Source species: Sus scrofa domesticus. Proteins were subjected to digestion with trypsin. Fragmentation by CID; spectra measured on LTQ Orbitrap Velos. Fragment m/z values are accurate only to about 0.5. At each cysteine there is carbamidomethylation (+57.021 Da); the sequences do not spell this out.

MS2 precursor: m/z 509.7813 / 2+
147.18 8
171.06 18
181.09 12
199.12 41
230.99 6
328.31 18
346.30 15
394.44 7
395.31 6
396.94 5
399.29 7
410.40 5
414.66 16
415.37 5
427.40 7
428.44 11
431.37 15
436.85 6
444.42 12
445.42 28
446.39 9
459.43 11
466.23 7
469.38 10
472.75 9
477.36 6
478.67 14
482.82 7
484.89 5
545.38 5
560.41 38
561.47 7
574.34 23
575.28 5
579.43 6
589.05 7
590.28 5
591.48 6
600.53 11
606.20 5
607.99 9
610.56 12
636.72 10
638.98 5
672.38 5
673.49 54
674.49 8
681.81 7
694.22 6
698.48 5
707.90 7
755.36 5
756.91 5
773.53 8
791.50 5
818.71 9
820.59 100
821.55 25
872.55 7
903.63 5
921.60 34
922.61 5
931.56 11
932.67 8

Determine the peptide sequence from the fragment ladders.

Charge 2+ and m/z 509.7813 put the neutral mass of the precursor at 1017.548 Da.

y series, read from the C-terminus, beginning at water plus a proton (19.018):
y1 147.18: +128.16 = K/Q
y 445.42: +298.24 = a stretch that the mass alone does not identify
y 560.41: +114.99 = D
y 673.49: +113.08 = L/I
y 820.59: +147.10 = F
y 921.60: +101.01 = T
What is left from the last y ion to MH+: 96.96 = P

b series, read from the N-terminus, beginning at a proton (1.007):
b2 199.12: +198.11 = a gap that may be P + T, or V + V (this step gives no order)
b3 346.30: +147.18 = F
b4 459.43: +113.13 = L/I
b5 574.34: +114.91 = D
b7 773.53: +199.19 = a gap that may be A + K/Q (this step gives no order)
b8 872.55: +99.02 = V
Difference between MH+ less water and the last b ion: 127.99 = K/Q

Partial sequence: PTFLD<199.19>V(K/Q). Leu and Ile weigh the same, so both are written L.

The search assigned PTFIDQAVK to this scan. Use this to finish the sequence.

199.19: QA, 199.096 by calculation
Peptide mass: 1017.549 Da (calculated).

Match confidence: almost certain, 99%
What each peak is:
y1 147.18
a2 171.06
b2 199.12
b3-H2O 328.31
b3 346.30
y4-H2O 427.40
y4-NH3 428.44
a4 431.37
y4 445.42
y4 M+1 446.39
b4 459.43
y5 560.41
y5 M+1 561.47
b5 574.34
b5 M+1 575.28
y6 673.49
y6 M+1 674.49
b7 773.53
y7 820.59
y7 M+1 821.55
b8 872.55
y8-H2O 903.63
y8 921.60
y8 M+1 922.61